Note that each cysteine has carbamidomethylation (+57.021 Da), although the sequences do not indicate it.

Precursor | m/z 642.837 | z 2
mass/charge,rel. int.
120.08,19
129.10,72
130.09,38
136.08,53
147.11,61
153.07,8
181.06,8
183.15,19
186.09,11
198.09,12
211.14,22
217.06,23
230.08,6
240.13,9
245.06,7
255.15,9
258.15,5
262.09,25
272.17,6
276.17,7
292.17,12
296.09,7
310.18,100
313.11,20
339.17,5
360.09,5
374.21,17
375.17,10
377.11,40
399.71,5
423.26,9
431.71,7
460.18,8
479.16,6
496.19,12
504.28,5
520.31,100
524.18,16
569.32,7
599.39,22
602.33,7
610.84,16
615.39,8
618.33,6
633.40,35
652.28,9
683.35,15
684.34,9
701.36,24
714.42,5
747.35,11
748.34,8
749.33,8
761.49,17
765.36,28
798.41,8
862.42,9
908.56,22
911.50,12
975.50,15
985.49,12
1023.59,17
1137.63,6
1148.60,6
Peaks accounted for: 147.11 is y1 +K, 310.18 is y2 +Y, 423.26 is y3 +I, 520.31 is y4 +P, 633.40 is y5 +L, 761.49 is y6 +K, 908.56 is y7 +F, 1023.59 is y8 +D, 1137.63 is y9 +N, 569.32 is y9++, 262.09 is b2 +M(+15.99)N, 377.11 is b3 +D, 524.18 is b4 +F, 652.28 is b5 +K, 765.36 is b6 +L, 862.42 is b7 +P, 431.71 is b7++, 975.50 is b8 +I, 129.10 is y1-H2O, 130.09 is y1-NH3, 292.17 is y2-H2O, 198.09 is b2-CH4SO, 245.06 is b2-NH3, 313.11 is b3-CH4SO, 360.09 is b3-NH3, 460.18 is b4-CH4SO, 701.36 is b6-CH4SO, 747.35 is b6-H2O, 798.41 is b7-CH4SO, 911.50 is b8-CH4SO, 496.19 is a4, 610.84 is prec-CH4SO++, 183.15 is internal LP-CO, 211.14 is internal LP, 230.08 is internal ND, 276.17 is internal FK, 374.21 is internal PIY, 504.28 is internal DFKL, 120.08 is imm. F, 136.08 is imm. Y, 748.34 is b6-H2O iso1
Leading candidate: M(+15.99)NDFKLPIYK
Posterior probability: 99%
Formula: C60H93N13O16S; Share of listed intensity explained: 82%; Precursor neutral mass: 1283.659 Da

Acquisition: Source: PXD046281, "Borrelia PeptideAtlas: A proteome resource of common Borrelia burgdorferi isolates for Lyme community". Source organism: Borreliella burgdorferi.